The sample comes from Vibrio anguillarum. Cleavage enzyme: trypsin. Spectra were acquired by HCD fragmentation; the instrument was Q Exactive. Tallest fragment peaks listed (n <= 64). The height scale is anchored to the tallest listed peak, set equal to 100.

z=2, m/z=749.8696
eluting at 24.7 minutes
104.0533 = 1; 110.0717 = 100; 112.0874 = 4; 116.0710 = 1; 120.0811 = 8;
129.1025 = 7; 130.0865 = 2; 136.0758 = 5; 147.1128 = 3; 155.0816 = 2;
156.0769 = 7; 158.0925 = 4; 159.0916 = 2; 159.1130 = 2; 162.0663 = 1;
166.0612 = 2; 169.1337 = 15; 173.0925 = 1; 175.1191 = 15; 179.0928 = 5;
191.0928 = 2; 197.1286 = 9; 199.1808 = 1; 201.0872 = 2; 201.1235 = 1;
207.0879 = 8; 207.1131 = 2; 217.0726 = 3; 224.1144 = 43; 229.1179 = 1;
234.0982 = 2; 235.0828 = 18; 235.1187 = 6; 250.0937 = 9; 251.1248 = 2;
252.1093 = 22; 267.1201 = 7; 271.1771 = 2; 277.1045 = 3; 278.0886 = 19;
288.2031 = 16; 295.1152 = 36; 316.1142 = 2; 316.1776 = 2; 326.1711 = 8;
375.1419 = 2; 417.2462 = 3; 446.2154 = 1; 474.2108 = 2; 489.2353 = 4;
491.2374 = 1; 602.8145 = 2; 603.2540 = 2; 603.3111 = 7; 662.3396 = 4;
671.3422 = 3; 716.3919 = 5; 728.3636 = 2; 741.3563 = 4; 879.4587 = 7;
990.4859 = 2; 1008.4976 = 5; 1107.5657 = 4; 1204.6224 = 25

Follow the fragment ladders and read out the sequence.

The uncharged mass of the precursor at m/z 749.8696 (2+) is 1497.725 Da.

y ladder, starting at 19.018 for water plus a proton, read from the C-terminus:
y1 175.1191: +156.1013 = R
y2 288.2031: +113.0840 = L/I
y3 417.2462: +129.0431 = E
y(n) 603.3111: +186.0649 = a gap that fits W, or A + D, or E + G (order open)
y(n) 716.3919: +113.0808 = L/I
y(n) 879.4587: +163.0668 = Y
y(n) 1008.4976: +129.0389 = E
y(n) 1107.5657: +99.0681 = V
y(n) 1204.6224: +97.0567 = P
Delta mass, final y ion to intact peptide (MH+): 294.11 = a gap that fits F + M(+15.99), or M + Y (order open)

b ions: N-terminus first, starting mass one proton (1.007):
b2 295.1152: +294.1079 = a gap that fits F + M(+15.99), or M + Y (order open)
b4 491.2374: +196.1222 = a gap that fits P + V (order open)

These steps get as far as (294.1079 Da)PVEYL(186.0649 Da)ELR, leaving the gaps open. L = Leu or Ile.

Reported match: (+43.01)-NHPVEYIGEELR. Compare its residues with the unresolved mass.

Gap 294.1079 -> (+43.01)-NH (294.108)
Gap 186.0649 -> GE (186.064)
Its calculated mass is 1497.721 Da, and the precursor gives 1497.725.

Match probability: 0.85
Fragment ions: 110.0717 imm(H), 112.0874 imm(R-NH3), 136.0758 imm(Y), 158.0925 y1-NH3, 169.1337 int(PV-CO), 175.1191 y1, 197.1286 int(PV), 201.1235 int(VE-CO), 229.1179 int(VE), 235.1187 int(HP), 267.1201 a2, 271.1771 y2-NH3, 277.1045 b2-H2O, 278.0886 b2-NH3, 288.2031 y2, 295.1152 b2, 316.1142 int(GEE), 326.1711 int(PVE), 375.1419 b3-NH3, 417.2462 y3, 474.2108 b4-NH3, 489.2353 int(PVEY), 491.2374 b4, 602.8145 y10²⁺, 603.2540 b5-NH3, 603.3111 y5, 662.3396 y11-H2O²⁺, 671.3422 y11²⁺, 716.3919 y6, 741.3563 precursor-NH3²⁺, 879.4587 y7, 990.4859 y8-H2O, 1008.4976 y8, 1107.5657 y9, 1204.6224 y10